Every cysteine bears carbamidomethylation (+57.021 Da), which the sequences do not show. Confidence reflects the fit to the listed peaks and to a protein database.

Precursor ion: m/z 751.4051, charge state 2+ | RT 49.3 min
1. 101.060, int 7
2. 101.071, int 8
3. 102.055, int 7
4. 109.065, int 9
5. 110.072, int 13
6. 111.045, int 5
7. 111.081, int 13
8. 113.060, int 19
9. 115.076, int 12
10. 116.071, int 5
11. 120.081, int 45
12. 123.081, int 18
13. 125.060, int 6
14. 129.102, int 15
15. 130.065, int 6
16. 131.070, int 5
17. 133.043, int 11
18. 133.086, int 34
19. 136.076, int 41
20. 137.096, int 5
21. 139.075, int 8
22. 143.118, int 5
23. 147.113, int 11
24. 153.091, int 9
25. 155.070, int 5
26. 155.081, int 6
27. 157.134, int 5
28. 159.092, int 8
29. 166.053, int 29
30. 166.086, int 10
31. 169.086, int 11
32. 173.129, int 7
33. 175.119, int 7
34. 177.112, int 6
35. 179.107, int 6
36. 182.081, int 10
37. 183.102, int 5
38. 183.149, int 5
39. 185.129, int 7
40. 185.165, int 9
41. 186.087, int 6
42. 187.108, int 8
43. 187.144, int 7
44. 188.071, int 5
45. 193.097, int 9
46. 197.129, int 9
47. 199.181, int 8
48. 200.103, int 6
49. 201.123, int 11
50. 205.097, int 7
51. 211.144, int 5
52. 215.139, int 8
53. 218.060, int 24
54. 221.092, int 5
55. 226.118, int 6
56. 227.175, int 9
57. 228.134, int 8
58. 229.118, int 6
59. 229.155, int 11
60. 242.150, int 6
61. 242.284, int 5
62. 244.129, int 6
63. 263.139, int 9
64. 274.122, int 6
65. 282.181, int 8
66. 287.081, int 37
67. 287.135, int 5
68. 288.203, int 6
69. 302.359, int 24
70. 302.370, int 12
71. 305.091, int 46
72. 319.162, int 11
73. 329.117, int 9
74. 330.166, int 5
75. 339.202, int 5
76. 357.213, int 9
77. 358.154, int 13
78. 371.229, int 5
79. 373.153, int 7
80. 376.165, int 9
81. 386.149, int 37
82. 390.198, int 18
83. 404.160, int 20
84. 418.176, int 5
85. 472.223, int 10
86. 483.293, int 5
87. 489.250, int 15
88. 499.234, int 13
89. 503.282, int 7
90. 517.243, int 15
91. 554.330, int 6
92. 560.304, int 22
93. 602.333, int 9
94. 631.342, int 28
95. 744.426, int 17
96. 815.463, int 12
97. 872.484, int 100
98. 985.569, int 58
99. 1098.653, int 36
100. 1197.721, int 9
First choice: CGSVLLGALAGLAGDK
Confidence in the match: 0.99
Modifications: only the fixed ones; Formula: C64H112N18O21S; Precursor mass error: -0.9 ppm; Explained intensity: 48%; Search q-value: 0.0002; Protein: 3-demethoxyubiquinol 3-hydroxylase (coq7, Q5ZZI2); Taxon: Legionella pneumophila; Measured neutral mass: 1500.796 Da; Specificity: one end was not made by the enzyme
Fragment ions:
  129.102 y1-H2O
  133.043 a1
  147.113 y1
  157.134 internal AL-CO
  185.129 internal AL
  187.108 internal SV
  199.181 internal LL-CO
  218.060 b2
  227.175 internal LL
  242.150 internal LGA
  244.129 y2-H2O
  287.081 b3-H2O
  305.091 b3
  319.162 y3
  357.213 internal GSVL
  376.165 a4
  386.149 b4-H2O
  390.198 y4
  404.160 b4
  489.250 a5
  499.234 b5-H2O
  503.282 y5
  517.243 b5
  560.304 y6
  631.342 y7
  744.426 y8
  815.463 y9
  872.484 y10
  985.569 y11
  1098.653 y12
  1197.721 y13

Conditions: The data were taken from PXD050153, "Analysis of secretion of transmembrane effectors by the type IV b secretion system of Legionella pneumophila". Species of origin: Legionella pneumophila. Proteolysis was carried out with trypsin. Instrument: Q Exactive; fragmentation: HCD.